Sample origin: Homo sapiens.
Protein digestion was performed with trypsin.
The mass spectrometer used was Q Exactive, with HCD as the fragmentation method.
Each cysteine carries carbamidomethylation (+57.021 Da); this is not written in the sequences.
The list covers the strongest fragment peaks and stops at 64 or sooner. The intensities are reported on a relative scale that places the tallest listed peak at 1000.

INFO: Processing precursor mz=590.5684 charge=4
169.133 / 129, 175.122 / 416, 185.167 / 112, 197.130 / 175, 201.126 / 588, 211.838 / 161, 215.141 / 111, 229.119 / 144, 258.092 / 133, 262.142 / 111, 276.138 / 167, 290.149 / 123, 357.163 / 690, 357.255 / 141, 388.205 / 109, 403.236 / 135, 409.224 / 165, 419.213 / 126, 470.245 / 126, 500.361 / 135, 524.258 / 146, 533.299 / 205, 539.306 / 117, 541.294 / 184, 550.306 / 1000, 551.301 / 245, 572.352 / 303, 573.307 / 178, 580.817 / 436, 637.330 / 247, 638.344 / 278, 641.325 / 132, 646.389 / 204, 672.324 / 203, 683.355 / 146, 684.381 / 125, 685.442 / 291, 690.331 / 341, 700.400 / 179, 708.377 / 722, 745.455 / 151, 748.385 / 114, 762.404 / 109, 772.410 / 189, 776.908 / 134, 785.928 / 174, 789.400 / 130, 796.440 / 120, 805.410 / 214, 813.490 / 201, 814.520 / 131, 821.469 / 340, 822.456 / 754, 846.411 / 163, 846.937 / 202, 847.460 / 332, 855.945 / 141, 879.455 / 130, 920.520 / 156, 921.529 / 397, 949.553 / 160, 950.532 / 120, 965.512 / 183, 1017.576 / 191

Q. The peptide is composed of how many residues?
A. A total of 21 residues.

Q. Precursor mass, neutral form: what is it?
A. 2358.244 Da, where the mass equals 4 times (m/z − 1.00728).

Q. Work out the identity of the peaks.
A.
y1 175.12
y2 290.15
y3 403.24
y4 550.31
y8 965.51
y14++ 785.93
b3 419.21
b6 690.33
b7 789.40
b8 846.41
b12++ 641.33
b14++ 748.39
b15++ 805.41
b16++ 855.95
y14-H2O++ 776.91
b6-H2O 672.32
b16-H2O++ 846.94

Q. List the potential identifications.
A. FRDPSSVGVAQHLTNTVFIDR
Confidence: 0.99

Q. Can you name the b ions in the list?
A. b3, b6, b7, b8, b12, b14, b15 and b16.

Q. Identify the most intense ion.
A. That's y4 at m/z 550.306, in other words the last 4 residues (FIDR), charge 1+.